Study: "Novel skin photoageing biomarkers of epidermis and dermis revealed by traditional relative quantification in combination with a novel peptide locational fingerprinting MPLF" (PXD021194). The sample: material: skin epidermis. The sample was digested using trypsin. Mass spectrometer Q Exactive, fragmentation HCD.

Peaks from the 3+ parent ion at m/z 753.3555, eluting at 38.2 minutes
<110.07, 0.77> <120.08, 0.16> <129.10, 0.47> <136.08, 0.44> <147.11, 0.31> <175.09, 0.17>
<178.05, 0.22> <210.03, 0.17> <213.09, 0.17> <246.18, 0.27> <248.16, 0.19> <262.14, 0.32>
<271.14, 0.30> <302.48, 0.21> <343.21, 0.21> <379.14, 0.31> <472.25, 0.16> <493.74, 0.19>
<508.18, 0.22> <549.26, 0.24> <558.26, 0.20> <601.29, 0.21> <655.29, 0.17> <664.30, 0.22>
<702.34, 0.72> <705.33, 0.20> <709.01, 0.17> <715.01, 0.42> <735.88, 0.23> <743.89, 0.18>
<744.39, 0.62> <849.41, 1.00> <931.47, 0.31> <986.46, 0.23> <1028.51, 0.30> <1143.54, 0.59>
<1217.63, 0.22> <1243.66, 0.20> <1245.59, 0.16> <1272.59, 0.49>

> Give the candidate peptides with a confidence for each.
DQRPLGTYPDEHFTEEAPR - 99%

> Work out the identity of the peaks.
- imm. H, 110.07
- imm. F, 120.08
- imm. Y, 136.08
- int. PD, 213.09
- y3, 343.21
- y4, 472.25
- y8^2+, 493.74
- y9-18^2+, 549.26
- y9^2+, 558.26
- y5, 601.29
- y11-18^2+, 655.29
- y11^2+, 664.30
- y6, 702.34
- b12^2+, 705.33
- y18^3+, 715.01
- y7, 849.41
- b8, 931.47
- y8, 986.46
- b9, 1028.51
- b10, 1143.54
- b11, 1272.59